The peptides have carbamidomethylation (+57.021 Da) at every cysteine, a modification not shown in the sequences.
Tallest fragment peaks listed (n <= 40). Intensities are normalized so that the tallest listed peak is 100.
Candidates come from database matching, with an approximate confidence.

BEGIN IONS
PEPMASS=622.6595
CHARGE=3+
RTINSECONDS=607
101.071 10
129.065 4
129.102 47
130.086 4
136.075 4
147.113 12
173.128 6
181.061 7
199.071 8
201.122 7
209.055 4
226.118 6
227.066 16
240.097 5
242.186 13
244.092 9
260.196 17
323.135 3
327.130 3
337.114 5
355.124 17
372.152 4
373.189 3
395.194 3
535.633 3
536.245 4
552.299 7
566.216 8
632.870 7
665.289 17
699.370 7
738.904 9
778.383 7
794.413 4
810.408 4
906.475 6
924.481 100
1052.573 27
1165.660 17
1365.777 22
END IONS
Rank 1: EDQQTVLKPQFYEIK
Conf.: near certain, 99%
Alternative assignments: none close
Elemental formula: C85H132N20O27 | Calculated mass: 1864.9571 Da | Error: -0.2 ppm | Precursor neutral mass: 1864.957 Da | Order taken from the database: E1-Q4, P9-Q10, Y12-E13
Peak annotations:
| m/z | ion |
|---|---|
| 101.071 | imm(Q) |
| 129.102 | y1-H2O |
| 130.086 | y1-NH3 |
| 136.075 | imm(Y) |
| 147.113 | y1 |
| 173.128 | int TV-CO |
| 201.122 | int TV |
| 226.118 | int PQ |
| 227.066 | b2-H2O |
| 242.186 | y2-H2O |
| 244.092 | int DQ |
| 260.196 | y2 |
| 355.124 | b3-H2O |
| 372.152 | int DQQ |
| 373.189 | int PQF |
| 552.299 | y4 |
| 632.870 | y10++ |
| 665.289 | int PQFYE |
| 699.370 | y5 |
| 738.904 | y12-NH3++ |
| 810.408 | y6-NH3 |
| 906.475 | y7-H2O |
| 924.481 | y7 |
| 1052.573 | y8 |
| 1165.660 | y9 |
| 1365.777 | y11 |

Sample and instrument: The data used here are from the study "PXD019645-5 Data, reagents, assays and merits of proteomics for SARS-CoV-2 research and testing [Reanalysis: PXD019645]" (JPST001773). The digest was prepared with trypsin. Instrument used: Orbitrap Fusion Lumos.